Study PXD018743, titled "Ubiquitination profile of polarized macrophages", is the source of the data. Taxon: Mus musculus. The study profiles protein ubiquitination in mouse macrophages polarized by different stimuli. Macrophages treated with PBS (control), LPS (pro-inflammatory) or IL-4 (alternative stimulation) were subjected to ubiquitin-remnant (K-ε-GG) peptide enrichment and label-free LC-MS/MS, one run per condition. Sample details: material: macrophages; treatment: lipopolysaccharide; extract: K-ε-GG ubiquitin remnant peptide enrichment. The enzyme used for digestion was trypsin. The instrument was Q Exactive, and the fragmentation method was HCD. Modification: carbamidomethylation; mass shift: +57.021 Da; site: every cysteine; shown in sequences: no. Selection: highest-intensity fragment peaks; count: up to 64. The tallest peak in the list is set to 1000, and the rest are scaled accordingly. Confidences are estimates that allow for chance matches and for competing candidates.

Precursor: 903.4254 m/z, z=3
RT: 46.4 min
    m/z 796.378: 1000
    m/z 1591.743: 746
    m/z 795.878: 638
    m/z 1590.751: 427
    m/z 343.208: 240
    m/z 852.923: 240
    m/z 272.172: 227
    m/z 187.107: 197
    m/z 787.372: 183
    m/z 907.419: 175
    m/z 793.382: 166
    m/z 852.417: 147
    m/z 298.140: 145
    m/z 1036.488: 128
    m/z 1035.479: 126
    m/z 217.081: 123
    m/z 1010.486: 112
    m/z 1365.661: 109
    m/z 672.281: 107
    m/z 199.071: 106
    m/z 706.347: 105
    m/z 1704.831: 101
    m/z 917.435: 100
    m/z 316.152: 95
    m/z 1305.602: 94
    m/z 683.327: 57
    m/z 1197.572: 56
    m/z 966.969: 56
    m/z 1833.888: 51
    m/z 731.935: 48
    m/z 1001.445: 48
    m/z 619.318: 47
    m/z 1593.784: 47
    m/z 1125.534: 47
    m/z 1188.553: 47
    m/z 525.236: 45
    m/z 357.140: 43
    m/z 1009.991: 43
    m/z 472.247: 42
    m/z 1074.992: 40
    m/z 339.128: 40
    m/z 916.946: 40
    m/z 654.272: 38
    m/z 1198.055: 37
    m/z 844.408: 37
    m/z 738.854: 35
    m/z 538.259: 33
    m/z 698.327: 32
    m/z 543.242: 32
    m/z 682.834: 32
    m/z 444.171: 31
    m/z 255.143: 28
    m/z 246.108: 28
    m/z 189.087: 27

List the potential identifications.
VSESGTESVELPESK(gg)QNSSFEAPR
ID confidence: high

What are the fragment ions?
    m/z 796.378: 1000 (y13++ isotope)
    m/z 1591.743: 746 (y13 isotope)
    m/z 795.878: 638 (y13++)
    m/z 1590.751: 427 (y13)
    m/z 343.208: 240 (y3)
    m/z 852.923: 240 (y14++ isotope)
    m/z 272.172: 227 (y2)
    m/z 187.107: 197 (b2)
    m/z 787.372: 183 (y13-NH3++)
    m/z 907.419: 175 (y8)
    m/z 793.382: 166 (y7)
    m/z 852.417: 147 (y14++)
    m/z 298.140: 145 (b3-H2O)
    m/z 1036.488: 128 (b19-H2O++)
    m/z 1035.479: 126 (y9)
    m/z 217.081: 123 (int. SE)
    m/z 1010.486: 112 (n/a)
    m/z 1365.661: 109 (n/a)
    m/z 672.281: 107 (b7-H2O)
    m/z 199.071: 106 (int. SE-H2O)
    m/z 706.347: 105 (y6)
    m/z 1704.831: 101 (n/a)
    m/z 917.435: 100 (n/a)
    m/z 316.152: 95 (b3)
    m/z 1305.602: 94 (n/a)
    m/z 683.327: 57 (n/a)
    m/z 1197.572: 56 (b12-H2O)
    m/z 966.969: 56 (n/a)
    m/z 1833.888: 51 (n/a)
    m/z 731.935: 48 (n/a)
    m/z 1001.445: 48 (n/a)
    m/z 619.318: 47 (y5)
    m/z 1593.784: 47 (n/a)
    m/z 1125.534: 47 (n/a)
    m/z 1188.553: 47 (y21-NH3++)
    m/z 525.236: 45 (n/a)
    m/z 357.140: 43 (n/a)
    m/z 1009.991: 43 (y17++)
    m/z 472.247: 42 (y4)
    m/z 1074.992: 40 (n/a)
    m/z 339.128: 40 (n/a)
    m/z 916.946: 40 (y15++)
    m/z 654.272: 38 (n/a)
    m/z 1198.055: 37 (n/a)
    m/z 844.408: 37 (n/a)
    m/z 738.854: 35 (n/a)
    m/z 538.259: 33 (n/a)
    m/z 698.327: 32 (n/a)
    m/z 543.242: 32 (b6-H2O)
    m/z 682.834: 32 (y11++)
    m/z 444.171: 31 (n/a)
    m/z 255.143: 28 (y2-NH3)
    m/z 246.108: 28 (int. SGT)
    m/z 189.087: 27 (int. SE-CO)

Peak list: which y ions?
y2, y3, y4, y5, y6, y7, y8, y9, y11, y13, y14, y15 and y17.

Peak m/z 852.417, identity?
The peak at m/z 852.417 belongs to y14++, i.e. the last 14 residues (LPESKQNSSFEAPR), charge 2+.

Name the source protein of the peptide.
CD83 antigen (Cd83, O88324), residues 54 to 77.

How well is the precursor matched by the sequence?
A theoretical m/z of 903.4264 puts the error at -1.1 ppm.